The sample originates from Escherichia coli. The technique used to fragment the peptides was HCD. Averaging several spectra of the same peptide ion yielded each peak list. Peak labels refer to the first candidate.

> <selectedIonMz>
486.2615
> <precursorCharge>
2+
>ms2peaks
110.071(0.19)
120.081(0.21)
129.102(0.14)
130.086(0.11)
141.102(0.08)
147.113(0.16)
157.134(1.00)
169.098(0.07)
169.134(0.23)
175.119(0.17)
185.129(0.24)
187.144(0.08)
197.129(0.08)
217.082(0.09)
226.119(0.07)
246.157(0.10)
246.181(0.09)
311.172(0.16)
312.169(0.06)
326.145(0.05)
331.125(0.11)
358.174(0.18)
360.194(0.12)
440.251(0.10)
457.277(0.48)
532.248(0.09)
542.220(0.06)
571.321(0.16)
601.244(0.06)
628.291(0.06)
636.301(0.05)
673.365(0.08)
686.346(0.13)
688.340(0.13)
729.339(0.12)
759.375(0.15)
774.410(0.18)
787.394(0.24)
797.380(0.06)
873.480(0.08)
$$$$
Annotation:
129.102 → y1-H2O
130.086 → y1-NH3
147.113 → y1
157.134 → a2
185.129 → b2
217.082 → internal TD
246.181 → y2
311.172 → internal PNV
312.169 → internal PNV isotope
326.145 → internal NPN
331.125 → internal TDN
440.251 → y4-NH3
457.277 → y4
571.321 → y5
686.346 → y6
787.394 → y7
Shortlist:
  ALTDNPNVK	99%
Modified residues: none | Calculated mass: 970.5084 Da | Bonds covered: 6 of 8